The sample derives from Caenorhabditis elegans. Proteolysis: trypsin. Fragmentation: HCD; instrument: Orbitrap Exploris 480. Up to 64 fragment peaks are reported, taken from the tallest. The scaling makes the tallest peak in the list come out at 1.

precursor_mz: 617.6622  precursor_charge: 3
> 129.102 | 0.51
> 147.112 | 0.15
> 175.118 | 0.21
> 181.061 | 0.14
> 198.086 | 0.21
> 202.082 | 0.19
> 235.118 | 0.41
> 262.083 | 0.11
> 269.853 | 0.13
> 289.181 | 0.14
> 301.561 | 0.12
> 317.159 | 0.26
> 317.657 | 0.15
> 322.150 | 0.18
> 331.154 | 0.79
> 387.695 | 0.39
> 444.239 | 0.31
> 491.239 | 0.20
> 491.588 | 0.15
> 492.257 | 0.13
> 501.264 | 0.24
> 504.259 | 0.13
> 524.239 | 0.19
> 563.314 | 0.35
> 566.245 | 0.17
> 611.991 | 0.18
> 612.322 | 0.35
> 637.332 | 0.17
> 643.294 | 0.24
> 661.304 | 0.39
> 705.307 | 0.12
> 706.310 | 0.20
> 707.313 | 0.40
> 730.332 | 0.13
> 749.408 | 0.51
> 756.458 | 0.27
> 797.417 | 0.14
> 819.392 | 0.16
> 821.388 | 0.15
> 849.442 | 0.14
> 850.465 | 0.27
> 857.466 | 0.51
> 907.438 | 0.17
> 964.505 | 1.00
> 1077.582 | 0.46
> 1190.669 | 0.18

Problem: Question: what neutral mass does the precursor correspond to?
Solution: A neutral mass of 1849.965 Da follows from (m/z − 1.00728) × 3.

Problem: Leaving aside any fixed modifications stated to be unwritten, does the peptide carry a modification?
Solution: Nope.

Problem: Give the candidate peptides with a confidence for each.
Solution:
#1 HPTTSHLLNTSVTSSIR (99%)

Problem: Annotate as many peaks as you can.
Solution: y1 (175.12), b2 (235.12), b6-H2O^2 (322.15), b6^2 (331.15), b7^2 (387.70), b8^2 (444.24), b9-H2O^2 (492.26), b9^2 (501.26), b5 (524.24), y5 (563.31), parent-NH3^3 (611.99), parent-NH3^3 M+1 (612.32), PTTSHL internal (637.33), b6-H2O (643.29), b6 (661.30), y7 (749.41), y8 (850.47), y16^2 (857.47), y9 (964.51), y10 (1077.58), y11 (1190.67)